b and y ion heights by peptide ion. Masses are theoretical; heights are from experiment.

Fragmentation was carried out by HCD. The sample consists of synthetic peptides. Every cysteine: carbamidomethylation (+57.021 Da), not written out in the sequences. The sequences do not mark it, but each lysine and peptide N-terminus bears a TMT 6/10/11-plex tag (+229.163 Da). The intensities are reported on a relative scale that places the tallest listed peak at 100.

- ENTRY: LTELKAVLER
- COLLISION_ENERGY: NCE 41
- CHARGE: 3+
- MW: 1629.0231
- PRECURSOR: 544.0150
# mass	RA %	Ion
175.119	100.00	y1
304.162	6.00	y2
343.254	27.00	b1
417.246	9.00	y3
444.302	10.00	b2
472.808	6.00	y6++
516.314	9.00	y4
522.347	60.01	b5++
529.350	23.00	y7++
557.865	77.98	b6++
573.345	31.01	b3
587.351	14.00	y5
607.400	56.98	b7++
644.395	32.01	y9++
663.942	22.00	b8++
686.429	14.00	b4
728.463	35.01	b9++
944.609	4.00	y6
1186.736	2.00	y8
1287.783	3.00	y9

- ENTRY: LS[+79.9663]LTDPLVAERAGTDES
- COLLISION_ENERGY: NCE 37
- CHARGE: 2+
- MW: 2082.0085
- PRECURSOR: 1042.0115
# mass	RA %	Ion
343.254	38.99	b1
510.253	6.00	b2
735.327	18.01	y7
839.411	18.99	b5
864.369	6.00	y8
924.969	5.00	b15++
935.406	13.00	y9
1034.475	5.00	y10
1244.612	100.00	y12
1359.639	4.00	y13
1573.770	3.00	y15

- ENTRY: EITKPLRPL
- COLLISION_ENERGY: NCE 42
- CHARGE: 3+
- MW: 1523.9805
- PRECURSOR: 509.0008
# mass	RA %	Ion
229.155	54.98	y2
359.213	42.99	b1
385.256	7.00	y3
465.805	100.00	b4++
472.297	23.00	b2
476.829	3.00	y6++
498.340	3.00	y4
514.331	7.00	b5++
527.353	16.00	y7++
570.873	31.01	b6++
573.345	13.00	b3
583.895	24.00	y8++
595.393	27.00	y5
648.924	9.00	b7++
952.651	3.00	y6
1053.698	4.00	y7
1166.782	2.00	y8

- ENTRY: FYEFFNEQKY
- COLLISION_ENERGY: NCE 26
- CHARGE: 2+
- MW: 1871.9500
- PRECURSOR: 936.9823
# mass	RA %	Ion
377.239	32.01	b1
539.339	16.00	y2
540.302	18.01	b2
667.398	21.00	y3
669.345	37.99	b3
796.440	15.00	y4
816.413	18.99	b4
846.445	100.00	b9++
910.483	31.01	y5
963.481	21.00	b5
1057.552	27.00	y6
1077.524	13.00	b6
1204.620	37.01	y7
1206.567	28.00	b7
1333.663	27.00	y8
1334.625	22.00	b8
1496.726	34.01	y9